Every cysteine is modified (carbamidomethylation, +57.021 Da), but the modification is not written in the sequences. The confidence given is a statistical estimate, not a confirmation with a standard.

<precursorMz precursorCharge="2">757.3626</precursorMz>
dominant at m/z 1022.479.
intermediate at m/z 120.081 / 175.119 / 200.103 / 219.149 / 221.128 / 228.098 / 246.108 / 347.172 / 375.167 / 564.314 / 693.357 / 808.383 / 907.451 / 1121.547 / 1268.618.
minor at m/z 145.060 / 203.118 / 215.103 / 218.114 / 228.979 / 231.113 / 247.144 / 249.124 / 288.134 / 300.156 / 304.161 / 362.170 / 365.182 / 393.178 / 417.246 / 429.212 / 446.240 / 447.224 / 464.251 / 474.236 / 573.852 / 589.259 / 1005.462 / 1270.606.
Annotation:
120.081,imm. F
145.060,b(2)
175.119,y(1)
215.103,VD internal
218.114,a(3)
219.149,FV-CO internal
221.128,TF-CO internal
228.098,b(3)-H2O
231.113,TF-H2O internal
246.108,b(3)
247.144,FV internal
249.124,TF internal
304.161,y(2)
362.170,FVD internal
365.182,a(4)
375.167,b(4)-H2O
393.178,b(4)
417.246,y(3)
474.236,b(5)-H2O
564.314,y(4)
589.259,b(6)-H2O
693.357,y(5)
808.383,y(6)
907.451,y(7)
1005.462,y(8)-NH3
1022.479,y(8)
1121.547,y(9)
1268.618,y(10)
Rank 1: SGTFVDVDEFLER
Estimated confidence: 0.99
Not ruled out: none
Modifications: none
Molecular formula: C67H100N16O24
Monoisotopic mass: 1512.7096 Da
Share of listed intensity explained: 88%
Cleavages seen: 11 of 12
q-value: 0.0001
Observed mass: 1512.711 Da
Order taken from the database: S1-G2

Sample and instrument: The digest was prepared with trypsin. The peptide ions were fragmented by HCD; the mass spectrometer was Orbitrap Exploris 480.